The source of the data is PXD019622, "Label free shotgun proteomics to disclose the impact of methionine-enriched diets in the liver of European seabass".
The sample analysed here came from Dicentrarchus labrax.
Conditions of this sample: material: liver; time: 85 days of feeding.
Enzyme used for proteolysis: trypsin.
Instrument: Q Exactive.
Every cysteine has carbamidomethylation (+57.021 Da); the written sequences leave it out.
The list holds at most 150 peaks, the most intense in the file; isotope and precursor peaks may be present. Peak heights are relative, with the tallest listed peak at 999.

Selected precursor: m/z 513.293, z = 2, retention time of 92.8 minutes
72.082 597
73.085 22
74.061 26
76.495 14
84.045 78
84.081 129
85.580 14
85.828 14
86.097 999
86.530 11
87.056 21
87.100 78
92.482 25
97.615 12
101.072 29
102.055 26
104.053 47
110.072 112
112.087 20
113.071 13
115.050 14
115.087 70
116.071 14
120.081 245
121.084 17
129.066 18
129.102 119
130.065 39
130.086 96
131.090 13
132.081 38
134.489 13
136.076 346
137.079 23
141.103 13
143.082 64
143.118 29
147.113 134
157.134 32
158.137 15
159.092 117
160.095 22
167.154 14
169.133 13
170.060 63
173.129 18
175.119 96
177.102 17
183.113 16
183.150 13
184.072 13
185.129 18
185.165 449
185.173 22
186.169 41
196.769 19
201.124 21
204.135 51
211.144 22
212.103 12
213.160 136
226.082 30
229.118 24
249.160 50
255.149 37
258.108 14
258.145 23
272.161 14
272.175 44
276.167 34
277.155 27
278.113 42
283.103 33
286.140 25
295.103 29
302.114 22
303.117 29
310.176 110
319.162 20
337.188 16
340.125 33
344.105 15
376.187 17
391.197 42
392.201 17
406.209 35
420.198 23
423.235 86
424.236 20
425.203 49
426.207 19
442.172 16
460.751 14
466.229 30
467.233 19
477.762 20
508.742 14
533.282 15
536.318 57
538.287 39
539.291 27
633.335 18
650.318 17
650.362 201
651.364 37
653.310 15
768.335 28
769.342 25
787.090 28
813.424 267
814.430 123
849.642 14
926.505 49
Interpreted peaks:
y_1 +R: 175.119
y_2 +T: 276.167
y_3 +F: 423.235
y_4 +L: 536.318
y_5 +N: 650.362
y_6 +Y: 813.424
y_7 +L: 926.505
b_2 +VL: 213.160
y_3-NH3: 406.209
y_5-NH3: 633.335
a_2: 185.165
internal LY-CO: 249.160
internal LY: 277.155
internal YN: 278.113
internal LYN: 391.197
immonium V: 72.082
immonium T: 74.061
immonium L/I: 86.097
immonium N: 87.056
immonium R-NH3: 112.087
immonium F: 120.081
immonium Y: 136.076
immonium V iso1: 73.085
immonium L/I iso1: 87.100
immonium F iso1: 121.084
immonium Y iso1: 137.079
a_2 iso1: 186.169
internal LYN iso1: 392.201
y_3 iso1: 424.236
y_5 iso1: 651.364
y_6 iso1: 814.430
Peptide: VLYNLFTR
Posterior probability: 99%
Runners-up: n/a
Formula: C49H76N12O12; Monoisotopic mass: 1024.5706 Da; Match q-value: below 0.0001; Observed mass: 1024.571 Da